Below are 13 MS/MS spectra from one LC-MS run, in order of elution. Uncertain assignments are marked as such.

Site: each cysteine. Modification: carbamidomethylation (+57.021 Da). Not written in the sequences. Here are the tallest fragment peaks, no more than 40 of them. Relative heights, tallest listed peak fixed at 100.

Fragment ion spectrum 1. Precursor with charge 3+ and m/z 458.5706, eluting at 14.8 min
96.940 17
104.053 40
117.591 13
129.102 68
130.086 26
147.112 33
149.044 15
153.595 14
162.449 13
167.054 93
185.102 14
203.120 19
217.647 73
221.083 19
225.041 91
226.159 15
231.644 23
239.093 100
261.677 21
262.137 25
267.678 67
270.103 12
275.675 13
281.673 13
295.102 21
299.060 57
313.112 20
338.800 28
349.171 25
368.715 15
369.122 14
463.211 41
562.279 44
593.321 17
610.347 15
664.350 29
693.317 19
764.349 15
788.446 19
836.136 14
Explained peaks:
ion	m/z
y1	147.112
y2	262.137
y3	349.171
y4	463.211
y5	562.279
y6	693.317
y7	764.349
b5	610.347
y1-H2O	129.102
y1-NH3	130.086
b4-NH3++	231.644
b5-NH3	593.321
b6-NH3	664.350
Imm-M	104.053
Hits: {"KRPPMAMVNSDK": "99%"}
Modifications: none
Calculated monoisotopic mass: 1372.6955 Da
Backbone bonds with an ion: 7 of 11
Neutral mass: 1372.690 Da

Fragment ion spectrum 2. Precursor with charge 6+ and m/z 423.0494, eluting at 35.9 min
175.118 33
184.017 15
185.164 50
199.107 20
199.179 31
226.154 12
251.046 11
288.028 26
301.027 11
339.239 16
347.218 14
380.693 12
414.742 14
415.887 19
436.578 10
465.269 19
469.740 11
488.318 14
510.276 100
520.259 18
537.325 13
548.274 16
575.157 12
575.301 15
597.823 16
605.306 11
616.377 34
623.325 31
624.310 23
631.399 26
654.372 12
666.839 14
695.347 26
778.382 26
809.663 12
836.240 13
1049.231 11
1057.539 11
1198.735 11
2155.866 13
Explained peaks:
ion	m/z
y1	175.118
y4	537.325
y5++	347.218
y10++	623.325
y10+++	415.887
y11++	666.839
b5	510.276
b7	624.310
b9	778.382
b9-H2O++	380.693
Hits: {"TLHGTGGPGYFLSPEPNDRPHKR": "90%"}
Modifications: none
Calculated monoisotopic mass: 2532.2622 Da
Backbone bonds with an ion: 8 of 22
Neutral mass: 2532.253 Da

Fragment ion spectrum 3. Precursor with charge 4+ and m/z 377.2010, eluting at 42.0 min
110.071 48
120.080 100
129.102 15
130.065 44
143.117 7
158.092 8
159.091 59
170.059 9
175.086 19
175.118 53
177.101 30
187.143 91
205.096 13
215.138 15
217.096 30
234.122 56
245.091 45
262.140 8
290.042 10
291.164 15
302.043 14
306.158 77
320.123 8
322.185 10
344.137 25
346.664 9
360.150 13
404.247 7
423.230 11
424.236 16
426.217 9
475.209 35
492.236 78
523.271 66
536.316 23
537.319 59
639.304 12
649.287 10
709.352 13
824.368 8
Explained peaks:
ion	m/z
y3	291.164
y4	404.247
y1-H2O	129.102
Imm-H	110.071
Hits: {"LDNGHMILAHISGK": "60%"}
Neutral mass: 1504.775 Da

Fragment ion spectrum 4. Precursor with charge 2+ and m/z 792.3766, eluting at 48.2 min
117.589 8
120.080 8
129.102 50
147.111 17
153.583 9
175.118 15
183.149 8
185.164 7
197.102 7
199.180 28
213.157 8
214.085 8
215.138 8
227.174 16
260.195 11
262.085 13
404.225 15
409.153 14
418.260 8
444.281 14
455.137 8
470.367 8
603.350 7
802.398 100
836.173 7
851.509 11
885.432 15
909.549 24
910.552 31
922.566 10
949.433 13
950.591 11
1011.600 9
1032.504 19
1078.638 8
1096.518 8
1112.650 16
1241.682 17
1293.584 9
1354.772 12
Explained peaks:
ion	m/z
y1	175.118
y4	404.225
y8	802.398
y9	949.433
y10	1096.518
b2	227.174
y9-CH4SO	885.432
y10-CH4SO	1032.504
y12-CH4SO	1293.584
a2	199.180
TCF internal	409.153
CFM[+15.9949] internal	455.137
Imm-F	120.080
Hits: {"ILTCFM[+15.9949]PATEGTAR": "90%"}
Modifications: oxidation on M6
Calculated monoisotopic mass: 1582.7483 Da
Backbone bonds with an ion: 6 of 13
Neutral mass: 1582.739 Da

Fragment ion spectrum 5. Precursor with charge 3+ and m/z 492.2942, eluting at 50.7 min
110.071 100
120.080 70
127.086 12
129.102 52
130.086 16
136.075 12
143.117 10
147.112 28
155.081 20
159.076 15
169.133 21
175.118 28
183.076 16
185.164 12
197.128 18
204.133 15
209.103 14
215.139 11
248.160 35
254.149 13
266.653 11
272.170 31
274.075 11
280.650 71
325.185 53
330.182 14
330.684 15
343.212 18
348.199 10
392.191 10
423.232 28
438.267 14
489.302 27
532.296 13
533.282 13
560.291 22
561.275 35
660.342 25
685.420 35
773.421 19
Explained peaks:
ion	m/z
y1	147.112
y2	248.160
y5	489.302
y7	685.420
y7++	343.212
y1-H2O	129.102
y1-NH3	130.086
b2-NH3	183.076
b5-H2O	423.232
b6-H2O	560.291
b6-NH3	561.275
b6-H2O++	280.650
b7-NH3	660.342
b7-H2O++	330.182
b8-NH3	773.421
PV-CO internal	169.133
PV internal	197.128
AH internal	209.103
IT internal	215.139
PVG internal	254.149
PVGA internal	325.185
PVGAI internal	438.267
Imm-H	110.071
Hits: {"QAGLAHVLPVGAITK": "90%"}
Modifications: none
Calculated monoisotopic mass: 1473.8667 Da
Backbone bonds with an ion: 4 of 14
Neutral mass: 1473.861 Da

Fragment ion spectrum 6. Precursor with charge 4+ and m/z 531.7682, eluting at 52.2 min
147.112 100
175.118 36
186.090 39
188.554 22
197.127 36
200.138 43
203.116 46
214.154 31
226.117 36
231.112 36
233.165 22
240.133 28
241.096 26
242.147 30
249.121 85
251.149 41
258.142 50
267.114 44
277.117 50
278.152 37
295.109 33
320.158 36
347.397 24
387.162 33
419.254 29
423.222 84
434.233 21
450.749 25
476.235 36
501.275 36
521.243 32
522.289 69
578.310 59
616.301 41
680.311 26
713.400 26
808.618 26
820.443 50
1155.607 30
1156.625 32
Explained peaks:
ion	m/z
y1	147.112
y3	423.222
y4	522.289
y7++	450.749
y8++	501.275
y10	1155.607
y10++	578.310
y13++	713.400
b2	295.109
y2-H2O	258.142
b2-CH4SO	231.112
a2	267.114
PGTHQ internal	521.243
Hits: {"M[+15.9949]FEFQAAKPGTHQIVFEK": "90%"}
Modifications: oxidation on M1
Calculated monoisotopic mass: 2123.0510 Da
Backbone bonds with an ion: 8 of 17
Neutral mass: 2123.044 Da

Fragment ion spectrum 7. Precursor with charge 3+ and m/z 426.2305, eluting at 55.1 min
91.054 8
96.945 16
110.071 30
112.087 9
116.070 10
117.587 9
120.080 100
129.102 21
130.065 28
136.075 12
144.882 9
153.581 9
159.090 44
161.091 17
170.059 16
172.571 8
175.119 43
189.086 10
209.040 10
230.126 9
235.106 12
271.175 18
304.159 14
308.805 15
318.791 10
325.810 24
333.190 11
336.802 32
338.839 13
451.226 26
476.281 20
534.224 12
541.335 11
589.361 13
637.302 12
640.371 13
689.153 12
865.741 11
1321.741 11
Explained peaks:
ion	m/z
y1	175.119
y2	304.159
y3	451.226
y4	637.302
b6	640.371
Imm-R-NH3	112.087
Imm-F	120.080
Imm-W	159.090
Hits: {"LREGIAWFER": "90%"}
Modifications: none
Calculated monoisotopic mass: 1275.6724 Da
Backbone bonds with an ion: 4 of 9
Neutral mass: 1275.670 Da

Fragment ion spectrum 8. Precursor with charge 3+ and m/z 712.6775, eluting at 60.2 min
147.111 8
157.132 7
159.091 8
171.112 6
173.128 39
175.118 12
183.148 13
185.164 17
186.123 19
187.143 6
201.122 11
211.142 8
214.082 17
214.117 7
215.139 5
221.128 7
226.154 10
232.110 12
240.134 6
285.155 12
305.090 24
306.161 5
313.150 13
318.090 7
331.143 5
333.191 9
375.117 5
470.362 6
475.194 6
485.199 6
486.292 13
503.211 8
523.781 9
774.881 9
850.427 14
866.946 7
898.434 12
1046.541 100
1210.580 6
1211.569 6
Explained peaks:
ion	m/z
y1	175.118
y2	306.161
y7	850.427
y9	1046.541
y9++	523.781
y14++	774.881
y16++	866.946
b3	305.090
b5	475.194
SDD internal	318.090
CVA internal	331.143
SDDG internal	375.117
Hits: {"SGCVAISDDGKPVMNSLVMR": "90%"}
Modifications: only the fixed ones
Calculated monoisotopic mass: 2135.0173 Da
Backbone bonds with an ion: 8 of 19
Neutral mass: 2135.011 Da

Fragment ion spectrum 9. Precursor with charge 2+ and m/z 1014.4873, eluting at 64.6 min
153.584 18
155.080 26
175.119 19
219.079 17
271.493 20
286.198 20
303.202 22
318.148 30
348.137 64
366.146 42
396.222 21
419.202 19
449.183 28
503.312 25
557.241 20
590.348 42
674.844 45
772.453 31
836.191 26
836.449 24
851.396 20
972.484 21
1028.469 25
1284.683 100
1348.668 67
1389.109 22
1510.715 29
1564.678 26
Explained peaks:
ion	m/z
y3	303.202
y5	503.312
y6	590.348
y8	836.449
y13	1348.668
y13++	674.844
b3	366.146
y8-CH4SO	772.453
b3-H2O	348.137
SMV internal	318.148
Hits: {"FSMVTNPGETQM[+15.9949]VSSLGVK": "90%"}
Modifications: oxidation on M12
Calculated monoisotopic mass: 2026.9704 Da
Backbone bonds with an ion: 6 of 18
Neutral mass: 2026.960 Da

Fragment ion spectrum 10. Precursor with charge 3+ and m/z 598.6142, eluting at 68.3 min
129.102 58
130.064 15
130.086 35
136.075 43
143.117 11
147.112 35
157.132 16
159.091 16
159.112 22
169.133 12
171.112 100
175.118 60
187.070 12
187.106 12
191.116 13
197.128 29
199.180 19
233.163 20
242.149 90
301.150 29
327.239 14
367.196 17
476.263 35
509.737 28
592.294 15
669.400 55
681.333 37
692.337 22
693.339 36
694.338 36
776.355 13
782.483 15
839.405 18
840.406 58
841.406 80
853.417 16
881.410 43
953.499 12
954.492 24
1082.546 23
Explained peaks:
ion	m/z
y1	147.112
y3	367.196
y6	776.355
b5	681.333
b7	881.410
b8++	509.737
y1-H2O	129.102
y1-NH3	130.086
a7	853.417
Imm-Y	136.075
Hits: {"RVFYDAEHFFDGYK": "90%"}
Modifications: none
Calculated monoisotopic mass: 1792.8209 Da
Backbone bonds with an ion: 5 of 13
Neutral mass: 1792.821 Da
Probable second peptide in the scan: LGALFTDAMVR [z=2] - b2 171.112, y1 175.118, b3 242.149, y4 476.263, y6 692.337, y7 839.405

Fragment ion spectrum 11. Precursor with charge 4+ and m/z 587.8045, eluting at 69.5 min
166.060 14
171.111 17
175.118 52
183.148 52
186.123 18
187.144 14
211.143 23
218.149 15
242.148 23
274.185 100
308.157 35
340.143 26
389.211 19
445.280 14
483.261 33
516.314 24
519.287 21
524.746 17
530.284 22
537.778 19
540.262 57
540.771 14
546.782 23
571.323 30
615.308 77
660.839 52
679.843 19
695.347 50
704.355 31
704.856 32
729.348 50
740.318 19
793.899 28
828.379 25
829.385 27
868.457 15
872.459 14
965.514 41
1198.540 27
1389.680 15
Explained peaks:
ion	m/z
y1	175.118
y2	274.185
y3	389.211
y5	615.308
y5++	308.157
y6	729.348
b2	242.148
b9++	546.782
b11++	660.839
b12++	704.355
b9-H2O++	537.778
b12-H2O	1389.680
b12-H2O++	695.347
b12++ isotope	704.856
Hits: {"IQHERPMLSLDSLVNPEDVR": "90%"}
Modifications: none
Calculated monoisotopic mass: 2347.1954 Da
Backbone bonds with an ion: 9 of 19
Neutral mass: 2347.189 Da

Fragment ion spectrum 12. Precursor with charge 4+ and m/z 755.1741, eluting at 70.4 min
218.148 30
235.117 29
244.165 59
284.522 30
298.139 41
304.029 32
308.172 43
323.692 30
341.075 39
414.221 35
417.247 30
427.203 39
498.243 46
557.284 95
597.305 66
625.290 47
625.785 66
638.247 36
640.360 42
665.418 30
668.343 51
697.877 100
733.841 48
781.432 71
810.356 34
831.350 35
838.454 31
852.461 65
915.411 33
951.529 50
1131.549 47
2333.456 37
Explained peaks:
ion	m/z
y3	427.203
y4	498.243
y5	597.305
y6	668.343
y7	781.432
y8	852.461
y9	951.529
PAE internal	298.139
VAH internal	308.172
Hits: {"KHVLVEKPVAVQPAEAQELVALAVAHDR": "90%"}
Modifications: none
Calculated monoisotopic mass: 3016.6822 Da
Backbone bonds with an ion: 7 of 27
Neutral mass: 3016.667 Da

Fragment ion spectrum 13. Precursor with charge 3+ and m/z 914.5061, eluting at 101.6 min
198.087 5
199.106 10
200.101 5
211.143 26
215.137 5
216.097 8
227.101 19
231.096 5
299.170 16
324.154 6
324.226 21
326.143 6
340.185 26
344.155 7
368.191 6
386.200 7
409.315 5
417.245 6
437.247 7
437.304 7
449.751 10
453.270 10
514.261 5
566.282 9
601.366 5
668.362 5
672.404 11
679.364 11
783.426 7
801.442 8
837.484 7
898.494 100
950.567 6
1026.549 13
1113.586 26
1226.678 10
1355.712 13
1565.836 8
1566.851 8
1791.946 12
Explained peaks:
ion	m/z
y3	417.245
y5	601.366
y6	672.404
y7	801.442
y8	898.494
y8++	449.751
y9	1026.549
y10	1113.586
y11	1226.678
y12	1355.712
y14	1565.836
y14++	783.426
y16	1791.946
b3	299.170
b4	386.200
b5	514.261
b8	837.484
b9	950.567
b4-H2O	368.191
QS-H2O internal	198.087
PE-CO internal	199.106
PL internal	211.143
QS internal	216.097
PE internal	227.101
PEP internal	324.154
PLL internal	324.226
QSQ-H2O internal	326.143
IPE internal	340.185
QSQ internal	344.155
LIPE internal	453.270
PEPIE internal	566.282
PIELSQ internal	668.362
PEPIEL internal	679.364
y14 isotope	1566.851
Hits: {"GIQSQPLLIPEPIELSQPEAALLER": "99%"}
Modifications: none
Calculated monoisotopic mass: 2740.5011 Da
Backbone bonds with an ion: 15 of 24
Neutral mass: 2740.496 Da

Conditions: The sample originates from Nitrospira moscoviensis. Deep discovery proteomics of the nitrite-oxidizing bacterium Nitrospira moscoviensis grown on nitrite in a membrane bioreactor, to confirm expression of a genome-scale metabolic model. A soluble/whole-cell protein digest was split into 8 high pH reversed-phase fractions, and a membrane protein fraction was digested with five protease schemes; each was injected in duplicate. Conditions of this sample: run type: fraction series; strain: M-1; genome: NZ_CP011801.1; material: cells; medium: NOB mineral salts medium with nitrite; setting: membrane bioreactor, steady state; extract: soluble protein fraction, high pH reversed-phase fractionated; fraction: high pH fraction 6. Peptides were produced with trypsin as the protease. Instrument: Q Exactive.